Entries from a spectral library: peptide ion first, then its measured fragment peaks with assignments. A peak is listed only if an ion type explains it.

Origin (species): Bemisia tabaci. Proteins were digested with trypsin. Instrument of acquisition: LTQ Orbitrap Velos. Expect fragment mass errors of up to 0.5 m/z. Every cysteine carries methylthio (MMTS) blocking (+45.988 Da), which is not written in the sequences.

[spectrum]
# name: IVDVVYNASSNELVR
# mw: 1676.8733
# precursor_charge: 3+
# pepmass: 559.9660
[175.11, 16%] = y(1)
[185.16, 15%] = a(2)
[213.20, 16%] = b(2)
[438.01, 49%] = b(8)++ or y(8)++
[481.37, 34%] = b(9)++
[495.16, 25%] = y(9)++
[526.32, 49%] = b(5)
[527.40, 15%] = b(5) 13C
[576.88, 31%] = y(10)++
[617.28, 16%] = y(11)-H2O++
[630.25, 33%] = y(5)
[646.31, 18%] = b(12)++
[689.32, 44%] = b(6)
[702.92, 30%] = b(13)++
[717.39, 43%] = y(6)
[724.43, 100%] = y(13)-H2O++
[733.43, 71%] = y(13)++
[752.35, 45%] = b(14)++
[783.15, 22%] = y(14)++
[803.30, 38%] = b(7)
[804.38, 69%] = y(7)
[874.40, 29%] = b(8)
Certainty: 0.99